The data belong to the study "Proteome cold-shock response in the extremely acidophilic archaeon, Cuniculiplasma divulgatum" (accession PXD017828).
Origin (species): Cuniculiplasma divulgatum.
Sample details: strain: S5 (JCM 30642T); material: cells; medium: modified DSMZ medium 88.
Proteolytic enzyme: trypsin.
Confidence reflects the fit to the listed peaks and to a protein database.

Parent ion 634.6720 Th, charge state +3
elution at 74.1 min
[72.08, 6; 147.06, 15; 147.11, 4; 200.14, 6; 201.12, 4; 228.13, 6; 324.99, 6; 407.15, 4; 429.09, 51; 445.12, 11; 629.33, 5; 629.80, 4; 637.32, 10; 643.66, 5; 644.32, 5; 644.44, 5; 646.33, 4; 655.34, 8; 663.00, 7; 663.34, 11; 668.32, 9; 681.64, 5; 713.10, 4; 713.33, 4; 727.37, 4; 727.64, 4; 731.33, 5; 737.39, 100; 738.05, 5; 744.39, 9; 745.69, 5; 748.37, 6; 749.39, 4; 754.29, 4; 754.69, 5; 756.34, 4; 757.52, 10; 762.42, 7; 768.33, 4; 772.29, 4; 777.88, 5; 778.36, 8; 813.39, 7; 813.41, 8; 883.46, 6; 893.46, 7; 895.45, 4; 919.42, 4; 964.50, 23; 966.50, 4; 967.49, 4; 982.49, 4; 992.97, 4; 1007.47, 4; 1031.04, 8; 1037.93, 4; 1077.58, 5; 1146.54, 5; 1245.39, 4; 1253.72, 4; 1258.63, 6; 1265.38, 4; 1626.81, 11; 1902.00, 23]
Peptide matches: {"ETADHSMPYIIALTLVK": 0.60, "another sequence or form": 0.40}
Measured neutral mass: 1900.994 Da
Peaks accounted for: 629.80: b_11++ | 644.44: y_6 | 754.29: b_7-H2O | 757.52: y_7 | 772.29: b_7 | 1902.00: parent